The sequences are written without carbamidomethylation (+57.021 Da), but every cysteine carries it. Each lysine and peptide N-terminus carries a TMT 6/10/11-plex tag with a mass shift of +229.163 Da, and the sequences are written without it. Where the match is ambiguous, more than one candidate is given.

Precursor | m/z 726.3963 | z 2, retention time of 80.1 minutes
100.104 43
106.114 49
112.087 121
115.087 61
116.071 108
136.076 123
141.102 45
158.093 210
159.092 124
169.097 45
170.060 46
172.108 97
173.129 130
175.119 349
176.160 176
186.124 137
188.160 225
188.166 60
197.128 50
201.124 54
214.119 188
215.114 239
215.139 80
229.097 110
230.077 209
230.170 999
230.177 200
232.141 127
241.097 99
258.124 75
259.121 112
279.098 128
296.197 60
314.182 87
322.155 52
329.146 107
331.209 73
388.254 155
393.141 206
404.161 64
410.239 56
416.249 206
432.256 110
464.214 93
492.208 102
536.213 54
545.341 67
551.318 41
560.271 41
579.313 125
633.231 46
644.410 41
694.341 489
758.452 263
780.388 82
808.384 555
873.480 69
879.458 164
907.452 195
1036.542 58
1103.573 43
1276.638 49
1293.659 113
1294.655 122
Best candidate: WYDNVITVGR (near certain)
PTMs: only the fixed ones
Molecular formula: C64[13C]4H103N16[15N]O18
Calculated monoisotopic mass: 1450.7772 Da
Mass error: +0.6 ppm
Backbone bonds with an ion: 9 of 9
Observed mass: 1450.778 Da
Order not shown by the fragments: none
Annotated peaks: 112.087 = imm. R-NH3, 136.076 = imm. Y, 158.093 = y1-NH3, 159.092 = imm. W, 173.129 = int(TV-CO), 175.119 = y1, 186.124 = int(NV-CO), 197.128 = int(IT-H2O), 201.124 = int(TV), 214.119 = int(NV), 215.114 = y2-NH3, 215.139 = int(IT), 230.077 = int(DN), 230.170 = cleaved tag, 232.141 = y2, 279.098 = int(YD), 314.182 = y3-NH3, 329.146 = int(DNV), 331.209 = y3, 388.254 = a1, 393.141 = int(YDN), 416.249 = b1, 432.256 = y4, 492.208 = int(YDNV), 545.341 = y5, 551.318 = a2, 579.313 = b2, 644.410 = y6, 694.341 = b3, 758.452 = y7, 780.388 = a4, 808.384 = b4, 873.480 = y8, 879.458 = a5, 907.452 = b5, 1036.542 = y9, 1103.573 = b7-H2O

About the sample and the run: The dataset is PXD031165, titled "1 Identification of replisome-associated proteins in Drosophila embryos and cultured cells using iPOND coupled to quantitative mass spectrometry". The sample under study is from Drosophila melanogaster. The sample: material: whole embryos; time: 3-5 h after egg laying (post-MZT); extract: iPOND streptavidin pull-down of EdU-labelled nascent chromatin; multiplexed conditions: EdU pulse and thymidine chase replicates. The digestion used trypsin. MS2 fragmentation method: HCD.